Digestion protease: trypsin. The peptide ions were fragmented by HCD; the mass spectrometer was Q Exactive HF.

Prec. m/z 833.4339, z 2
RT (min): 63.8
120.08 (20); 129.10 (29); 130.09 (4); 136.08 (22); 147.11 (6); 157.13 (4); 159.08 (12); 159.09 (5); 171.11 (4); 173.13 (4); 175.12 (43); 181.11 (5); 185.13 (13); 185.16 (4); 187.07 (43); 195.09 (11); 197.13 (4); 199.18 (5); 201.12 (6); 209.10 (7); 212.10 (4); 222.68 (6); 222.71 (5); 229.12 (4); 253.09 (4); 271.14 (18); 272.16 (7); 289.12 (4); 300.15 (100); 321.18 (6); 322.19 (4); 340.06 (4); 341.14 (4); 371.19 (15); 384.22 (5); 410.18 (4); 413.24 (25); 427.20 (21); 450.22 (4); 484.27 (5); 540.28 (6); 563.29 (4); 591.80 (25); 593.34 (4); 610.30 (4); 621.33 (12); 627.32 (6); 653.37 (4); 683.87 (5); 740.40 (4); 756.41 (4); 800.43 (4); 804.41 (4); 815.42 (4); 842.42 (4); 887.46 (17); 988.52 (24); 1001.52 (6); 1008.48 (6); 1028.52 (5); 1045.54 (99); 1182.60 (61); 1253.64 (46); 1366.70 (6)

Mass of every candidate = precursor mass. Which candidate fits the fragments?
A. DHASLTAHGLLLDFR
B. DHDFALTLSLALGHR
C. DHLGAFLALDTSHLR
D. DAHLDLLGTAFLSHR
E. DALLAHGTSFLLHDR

Candidate E.

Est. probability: 0.99
Peak labels:
* 300.15 = b3
* 1045.54 = y9
* 1182.60 = y10
* 1253.64 = y11
* 187.07 = b2
* 175.12 = y1
* 413.24 = b4
* 591.80 = y10(2+)
* 988.52 = y8
* 427.20 = y3
* 120.08 = imm(F)
* 887.46 = y7
* 185.13 = int. AL
* 159.08 = a2
* 621.33 = b6
* 195.09 = int. HG
* 209.10 = int. AH
* 272.16 = a3
* 627.32 = y11(2+)
* 540.28 = y4
* 1366.70 = y12
* 1028.52 = y9-NH3
* 683.87 = y12(2+)
* 484.27 = b5
* 181.11 = int. AH-CO
* 800.43 = y6
* 653.37 = y5
* 157.13 = int. AL-CO
* 740.40 = y13(2+)
* 410.18 = y3-NH3
* 322.19 = int. LAH
* 253.09 = int. HD